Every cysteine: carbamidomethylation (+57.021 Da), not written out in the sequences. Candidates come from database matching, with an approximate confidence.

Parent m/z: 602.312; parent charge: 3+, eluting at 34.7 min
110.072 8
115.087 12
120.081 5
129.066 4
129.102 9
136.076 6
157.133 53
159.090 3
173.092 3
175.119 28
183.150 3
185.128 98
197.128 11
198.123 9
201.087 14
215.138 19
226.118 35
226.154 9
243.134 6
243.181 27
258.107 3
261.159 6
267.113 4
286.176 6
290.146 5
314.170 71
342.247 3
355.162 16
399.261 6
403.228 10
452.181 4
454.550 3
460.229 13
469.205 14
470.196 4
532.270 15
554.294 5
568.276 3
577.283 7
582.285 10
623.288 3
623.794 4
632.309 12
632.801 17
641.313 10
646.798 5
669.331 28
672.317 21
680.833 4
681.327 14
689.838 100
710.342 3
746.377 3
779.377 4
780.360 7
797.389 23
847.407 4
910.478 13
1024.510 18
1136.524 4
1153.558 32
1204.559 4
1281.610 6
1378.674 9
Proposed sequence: LAEIPQENIQHELDR
Estimated probability: 99%
Mods: none | Molecular formula: C77H125N23O27 | Intensity explained: 81% | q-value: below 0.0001 | Observed mass: 1803.914 Da | Residues whose order the peaks leave open: L1-A2
Assignments:
y1 +R 175.119
y2 +D 290.146
y3 +L 403.228
y4 +E 532.270
y5 +H 669.331
y6 +Q 797.389
y7 +I 910.478
y8 +N 1024.510
y9 +E 1153.558
y9²⁺ 577.283
y10 +Q 1281.610
y10²⁺ 641.313
y11 +P 1378.674
y11²⁺ 689.838
y12²⁺ +I 746.377
b2 +LA 185.128
b3 +E 314.170
y6-H2O 779.377
y6-NH3 780.360
y9-NH3 1136.524
y9-H2O²⁺ 568.276
y10-H2O²⁺ 632.309
y10-NH3²⁺ 632.801
y11-H2O²⁺ 680.833
y11-NH3²⁺ 681.327
a2 157.133
a3 286.176
int(AE-CO) 173.092
int(PQ-CO) 198.123
int(AE) 201.087
int(EI-CO) 215.138
int(PQ) 226.118
int(EI) 243.134
int(QE) 258.107
int(PQE) 355.162
int(PQEN) 469.205
int(PQENI) 582.285
int(PQENIQ) 710.342
H immonium 110.072

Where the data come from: Cleaved with trypsin. Which instrument and fragmentation? Q Exactive and HCD.